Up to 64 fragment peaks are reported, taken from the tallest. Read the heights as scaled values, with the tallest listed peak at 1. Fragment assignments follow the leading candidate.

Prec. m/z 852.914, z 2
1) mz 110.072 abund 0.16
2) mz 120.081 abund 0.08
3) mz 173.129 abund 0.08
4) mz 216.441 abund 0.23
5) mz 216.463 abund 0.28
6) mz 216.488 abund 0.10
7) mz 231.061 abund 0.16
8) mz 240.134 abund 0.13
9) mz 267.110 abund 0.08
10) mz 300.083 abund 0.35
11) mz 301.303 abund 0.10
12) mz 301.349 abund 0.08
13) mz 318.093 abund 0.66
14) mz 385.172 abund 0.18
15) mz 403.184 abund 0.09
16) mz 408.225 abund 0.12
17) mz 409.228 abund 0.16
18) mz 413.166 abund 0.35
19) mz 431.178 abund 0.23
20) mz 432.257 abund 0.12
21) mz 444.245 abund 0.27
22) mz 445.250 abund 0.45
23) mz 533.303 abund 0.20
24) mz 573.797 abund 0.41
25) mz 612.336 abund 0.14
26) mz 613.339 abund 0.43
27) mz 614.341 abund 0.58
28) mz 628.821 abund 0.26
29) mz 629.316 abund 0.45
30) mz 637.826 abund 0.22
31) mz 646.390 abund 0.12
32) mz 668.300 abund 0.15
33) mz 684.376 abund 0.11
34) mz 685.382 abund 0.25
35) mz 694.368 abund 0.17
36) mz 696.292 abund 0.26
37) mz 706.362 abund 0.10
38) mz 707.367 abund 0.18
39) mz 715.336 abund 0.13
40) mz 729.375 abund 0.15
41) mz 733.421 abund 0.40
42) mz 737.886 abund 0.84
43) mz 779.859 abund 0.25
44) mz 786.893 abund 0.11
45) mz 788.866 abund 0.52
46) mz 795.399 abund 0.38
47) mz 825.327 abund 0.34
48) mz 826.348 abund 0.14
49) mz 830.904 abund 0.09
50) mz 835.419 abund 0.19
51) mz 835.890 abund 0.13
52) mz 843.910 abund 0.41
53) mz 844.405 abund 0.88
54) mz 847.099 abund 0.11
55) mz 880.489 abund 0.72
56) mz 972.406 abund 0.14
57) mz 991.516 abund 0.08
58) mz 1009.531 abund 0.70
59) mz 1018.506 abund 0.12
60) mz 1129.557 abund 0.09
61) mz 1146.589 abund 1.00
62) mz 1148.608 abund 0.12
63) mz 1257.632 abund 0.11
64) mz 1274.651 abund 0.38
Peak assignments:
mz,ion
432.257,y3
533.303,y4
646.390,y5
733.421,y6
880.489,y7
1009.531,y8
1146.589,y9
573.797,y9^2
1274.651,y10
637.826,y10^2
694.368,y11^2
737.886,y12^2
795.399,y13^2
231.061,b2
318.093,b3
431.178,b4
696.292,b6
972.406,b8
715.336,b12^2
779.859,b13^2
991.516,y8-18
1129.557,y9-17
1257.632,y10-17
628.821,y10-18^2
629.316,y10-17^2
729.375,y12-17^2
786.893,y13-17^2
300.083,b3-18
403.184,a4
668.300,a6
843.910,precursor-18^2
844.405,precursor-17^2
267.110,internal HE
110.072,Imm-H
120.081,Imm-F
Best hit: DN[Deamidated]SIQHEFSLTREK
Estimated probability: 99%
Alternatives: none found
PTMs: deamidation on N2; Molecular formula: C72H113N21O27; Explained intensity: 64%; Cleavages seen: 13 of 13; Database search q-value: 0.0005; Measured neutral mass: 1703.813 Da; Residues the ladder does not order: none

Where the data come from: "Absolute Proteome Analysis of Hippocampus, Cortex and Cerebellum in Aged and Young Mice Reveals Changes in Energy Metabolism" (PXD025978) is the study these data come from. The origin of the sample is Mus musculus. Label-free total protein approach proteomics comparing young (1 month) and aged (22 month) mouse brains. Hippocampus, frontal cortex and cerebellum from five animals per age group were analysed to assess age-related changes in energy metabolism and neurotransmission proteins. Sample details: strain: C57BL/10J; extract: SDS lysate, MED FASP LysC and trypsin digest. Digestion was done with trypsin. Mass spectrometer: Q Exactive HF. Fragmentation method: HCD.